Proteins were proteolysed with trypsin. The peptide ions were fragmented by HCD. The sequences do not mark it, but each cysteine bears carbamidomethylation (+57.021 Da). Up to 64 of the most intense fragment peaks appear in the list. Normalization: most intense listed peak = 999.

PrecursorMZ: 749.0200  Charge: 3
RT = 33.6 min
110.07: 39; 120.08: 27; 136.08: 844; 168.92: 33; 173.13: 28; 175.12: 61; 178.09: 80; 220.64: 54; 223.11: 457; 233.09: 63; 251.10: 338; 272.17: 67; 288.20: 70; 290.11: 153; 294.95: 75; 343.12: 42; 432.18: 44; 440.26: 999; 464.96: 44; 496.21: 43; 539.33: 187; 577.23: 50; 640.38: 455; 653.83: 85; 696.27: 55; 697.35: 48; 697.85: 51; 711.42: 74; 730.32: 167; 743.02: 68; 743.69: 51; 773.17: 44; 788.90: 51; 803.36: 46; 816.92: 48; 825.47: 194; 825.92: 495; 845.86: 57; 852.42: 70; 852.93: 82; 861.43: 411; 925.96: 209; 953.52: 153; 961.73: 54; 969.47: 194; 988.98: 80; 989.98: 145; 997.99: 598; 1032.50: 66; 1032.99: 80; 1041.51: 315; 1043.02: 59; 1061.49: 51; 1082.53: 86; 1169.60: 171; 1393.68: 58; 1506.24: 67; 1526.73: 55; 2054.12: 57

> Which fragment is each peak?
y4+ at 440.26; imm Y at 136.08; y20++ at 997.99; y16++ at 825.92; a2+ at 223.11; y6+ at 640.38; y17++ at 861.43; b2+ at 251.10; y21++ at 1041.51; y18++ at 925.96; y8+ at 825.47; y19++ at 969.47; y5+ at 539.33; y11+ at 1169.60; y9+ at 953.52; b3-H2O+ at 290.11; y12++ at 653.83; y17-NH3++ at 852.93; y20-H2O++ at 988.98; y21-NH3++ at 1032.99; y7+ at 711.42; y17-H2O++ at 852.42; parent-H2O+++ at 743.02; y2+ at 272.17; y21-H2O++ at 1032.50; b2-H2O+ at 233.09; y1+ at 175.12; y13+ at 1393.68; y4++ at 220.64; y15-NH3++ at 788.90; y13++ 13C at 697.85; b6-H2O+ at 577.23; y13++ at 697.35; y16-H2O++ at 816.92; b16++ at 803.36; imm H at 110.07

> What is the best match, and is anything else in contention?
YSGSEAGSLSHSEQNATVPAPR (confident)

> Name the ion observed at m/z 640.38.
That peak, m/z 640.38, is y6+: the last 6 residues (TVPAPR), charge 1+.

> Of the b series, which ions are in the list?
b2 and b16.